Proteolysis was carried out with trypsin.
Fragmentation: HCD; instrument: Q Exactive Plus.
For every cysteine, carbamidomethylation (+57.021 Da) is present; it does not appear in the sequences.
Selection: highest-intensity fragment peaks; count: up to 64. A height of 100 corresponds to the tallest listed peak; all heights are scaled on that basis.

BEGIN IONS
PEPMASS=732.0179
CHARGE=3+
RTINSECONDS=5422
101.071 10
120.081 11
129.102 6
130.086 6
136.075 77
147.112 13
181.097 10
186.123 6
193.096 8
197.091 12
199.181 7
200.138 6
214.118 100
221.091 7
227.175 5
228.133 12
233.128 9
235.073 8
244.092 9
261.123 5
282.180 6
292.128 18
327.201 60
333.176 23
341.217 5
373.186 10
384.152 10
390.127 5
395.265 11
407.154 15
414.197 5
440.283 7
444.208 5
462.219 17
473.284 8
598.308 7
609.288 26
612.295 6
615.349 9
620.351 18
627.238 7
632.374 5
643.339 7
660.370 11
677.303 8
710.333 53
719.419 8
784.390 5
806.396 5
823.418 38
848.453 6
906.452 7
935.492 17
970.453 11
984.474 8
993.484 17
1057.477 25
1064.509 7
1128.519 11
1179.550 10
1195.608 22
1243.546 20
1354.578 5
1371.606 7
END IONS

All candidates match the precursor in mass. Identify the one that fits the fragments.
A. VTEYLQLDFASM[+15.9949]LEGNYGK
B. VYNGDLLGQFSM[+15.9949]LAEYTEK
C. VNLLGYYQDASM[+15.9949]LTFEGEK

Candidate C. b and y ions with a match: 1 for A, 3 for B and 15 for C.

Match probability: 99%
Annotated peaks:
101.071,immonium Q
120.081,immonium F
129.102,y1-18
130.086,y1-17
136.075,immonium Y
147.112,y1
186.123,a2
193.096,int GY-28
197.091,b2-17
199.181,int LL-28
200.138,int NL-28
214.118,b2
221.091,int GY
227.175,int LL
228.133,int NL
235.073,int SM[+15.9949]
244.092,int QD
292.128,int YQ
327.201,b3
333.176,y3
341.217,int NLL
384.152,int GYY
407.154,int YQD
440.283,b4
444.208,y4-18
462.219,y4
609.288,y5
632.374,a6
643.339,b6-17
660.370,b6
677.303,y12-18^2+
710.333,y6
806.396,b7-17
823.418,y7
906.452,y8-64
970.453,y8
993.484,y9-64
1057.477,y9
1128.519,y10
1179.550,y11-64
1243.546,y11
1354.578,b12-17
1371.606,b12